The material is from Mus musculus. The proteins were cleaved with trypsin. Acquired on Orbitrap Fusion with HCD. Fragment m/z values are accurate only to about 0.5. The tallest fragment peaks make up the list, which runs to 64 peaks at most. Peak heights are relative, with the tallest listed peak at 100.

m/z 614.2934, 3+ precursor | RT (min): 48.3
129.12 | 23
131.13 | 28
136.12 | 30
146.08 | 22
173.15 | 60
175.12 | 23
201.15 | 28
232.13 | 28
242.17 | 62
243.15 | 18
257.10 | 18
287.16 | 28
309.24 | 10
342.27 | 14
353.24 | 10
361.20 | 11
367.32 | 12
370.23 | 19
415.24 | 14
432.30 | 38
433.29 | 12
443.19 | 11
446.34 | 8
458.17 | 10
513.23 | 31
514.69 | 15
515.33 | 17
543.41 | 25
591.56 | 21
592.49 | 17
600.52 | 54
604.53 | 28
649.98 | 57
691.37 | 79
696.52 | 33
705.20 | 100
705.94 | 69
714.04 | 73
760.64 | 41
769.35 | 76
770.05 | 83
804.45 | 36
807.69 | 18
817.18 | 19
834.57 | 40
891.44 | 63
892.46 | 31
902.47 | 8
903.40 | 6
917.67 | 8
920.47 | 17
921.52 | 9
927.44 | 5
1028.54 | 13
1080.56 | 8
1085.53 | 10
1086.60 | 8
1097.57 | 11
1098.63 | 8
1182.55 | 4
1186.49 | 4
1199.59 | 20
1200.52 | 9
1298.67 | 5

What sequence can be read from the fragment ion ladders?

Precursor m/z 614.2934 at 3+ works out to 1839.858 Da neutral mass.

y series | from C-terminus | start H2O + H+ (19.018):
y1 175.12: +156.10 = R
y2 232.13: +57.01 = G
y3 361.20: +129.07 = E
y4 432.30: +71.10 = A
y(n) 691.37: +259.07 = possibly C + R, or K/Q + M (order not shown)
y(n) 804.45: +113.08 = L/I
y(n) 891.44: +86.99 = S
y(n) 1028.54: +137.10 = H
y(n) 1085.53: +56.99 = G
y(n) 1199.59: +114.06 = N
y(n) 1298.67: +99.08 = V
Delta (MH+ - last y): 542.20 = a stretch that the mass alone does not identify

b ions, from the N-terminus, starting at a proton (1.007):
b(n) 287.16: +286.15 = a stretch that the mass alone does not identify
b(n) 415.24: +128.08 = K/Q

Given the precursor mass, the b ion at 415.24 and the y ion at 1298.67 break bonds that are 127.96 apart: K/Q

Reading, N- to C-terminus: {286.15}(K/Q)(K/Q)VNGHSL{259.07}AEGR (unresolved stretches are given as masses). Mass does not tell L from I, so L stands for either.

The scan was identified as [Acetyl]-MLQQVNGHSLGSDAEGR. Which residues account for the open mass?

- [Acetyl]-ML: calculated 286.135, observed 286.15
- GSD: calculated 259.080, observed 259.07
Whole peptide: calculated 1839.853 Da, measured 1839.858.

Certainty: secure, 99%
Peaks accounted for:
175.12  y_1 +R
232.13  y_2 +G
361.20  y_3 +E
432.30  y_4 +A
691.37  y_7 +GSD
804.45  y_8 +L
891.44  y_9 +S
446.34  y_9(2+)
1028.54  y_10 +H
514.69  y_10(2+)
1085.53  y_11 +G
1199.59  y_12 +N
600.52  y_12(2+)
1298.67  y_13 +V
649.98  y_13(2+)
714.04  y_14(2+) +Q
834.57  y_16(2+) +LQ
287.16  b_2 +[Acetyl]-ML
415.24  b_3 +Q
604.53  b_11(2+)
1182.55  y_12-17
591.56  y_12-18(2+)
696.52  b_13-18(2+)
146.08  a_1
543.41  y_11(2+) or b_4
433.29  y_4 isotope
892.46  y_9 isotope
1086.60  y_11 isotope
1200.52  y_12 isotope